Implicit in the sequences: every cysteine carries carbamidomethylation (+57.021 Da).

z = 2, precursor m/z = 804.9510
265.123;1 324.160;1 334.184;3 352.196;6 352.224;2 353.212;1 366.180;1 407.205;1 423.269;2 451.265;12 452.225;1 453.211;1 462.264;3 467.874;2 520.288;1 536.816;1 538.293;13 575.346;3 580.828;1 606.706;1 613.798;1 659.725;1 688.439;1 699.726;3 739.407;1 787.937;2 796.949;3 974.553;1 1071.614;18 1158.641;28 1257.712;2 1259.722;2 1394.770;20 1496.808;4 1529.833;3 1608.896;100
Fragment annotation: 334.184 b3-18; 352.196 b3; 423.269 a4; 451.265 b4; 462.264 y4; 520.288 b5-18; 538.293 b5; 575.346 y5; 688.439 y6; 739.407 y14-18^2; 974.553 y9; 1071.614 y10; 1158.641 y11; 1257.712 y12; 1394.770 y13; 1608.896 parent
Shortlist:
  LTHVSPGQTIILSSR [firm, 99%]
Modifications: none | Chemical formula: C70H121N21O22 | Calculated monoisotopic mass: 1607.8995 Da | Precursor error: -7.5 ppm | Intensity explained: 86% | Backbone bonds with an ion: 8 of 14 | Organism: Bos taurus

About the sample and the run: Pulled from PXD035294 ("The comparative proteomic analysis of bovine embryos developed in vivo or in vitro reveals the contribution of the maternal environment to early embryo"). Sample source (organism): Bos taurus. Protease used: trypsin. Analysis was carried out on timsTOF.